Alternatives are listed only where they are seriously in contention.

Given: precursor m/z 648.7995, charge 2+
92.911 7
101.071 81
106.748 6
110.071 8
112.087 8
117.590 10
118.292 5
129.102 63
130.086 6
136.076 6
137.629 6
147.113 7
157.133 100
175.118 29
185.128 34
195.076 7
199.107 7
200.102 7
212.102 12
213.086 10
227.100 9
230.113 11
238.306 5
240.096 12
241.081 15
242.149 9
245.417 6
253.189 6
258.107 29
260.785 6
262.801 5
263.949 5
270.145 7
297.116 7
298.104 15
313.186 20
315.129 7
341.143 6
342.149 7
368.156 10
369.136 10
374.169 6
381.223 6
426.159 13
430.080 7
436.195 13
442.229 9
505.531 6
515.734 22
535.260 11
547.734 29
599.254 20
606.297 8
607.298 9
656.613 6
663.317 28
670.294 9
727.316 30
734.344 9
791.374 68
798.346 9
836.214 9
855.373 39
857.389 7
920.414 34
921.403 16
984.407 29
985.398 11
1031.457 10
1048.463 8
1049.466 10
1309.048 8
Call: AIQEGAGAYM(ox)NR
Estimated probability: 0.99
Could also be: none
PTMs: oxidation on M10
Chemical formula: C53H85N17O19S
Precursor mass error: -6.5 ppm
Share of listed intensity explained: 60%
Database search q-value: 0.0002
Measured neutral mass: 1295.584 Da
Order not fixed by the main ion series: A1-I2, M10-N11
Fragment ions:
101.071 → imm Q
112.087 → imm R-NH3
136.076 → imm Y
157.133 → a2
175.118 → y1
185.128 → b2
200.102 → int AGA
240.096 → int EGA-H2O
258.107 → int EGA
297.116 → int QEG-H2O
313.186 → b3
315.129 → int QEG
436.195 → y3
442.229 → b4
535.260 → y4-CH4SO
547.734 → y10-H2O^2
599.254 → y4
606.297 → y5-CH4SO
663.317 → y6-CH4SO
670.294 → y5
727.316 → y6
791.374 → y8-CH4SO
798.346 → y7
855.373 → y8
920.414 → y9-CH4SO
984.407 → y9

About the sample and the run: The sample was prepared from Nitrospira moscoviensis. Conditions of this sample: run type: fraction series; strain: M-1; genome: NZ_CP011801.1; material: cells; medium: NOB mineral salts medium with nitrite; setting: membrane bioreactor, steady state; extract: soluble protein fraction, high pH reversed-phase fractionated; fraction: high pH fraction 3. The proteins underwent trypsin digestion. Which instrument? Q Exactive.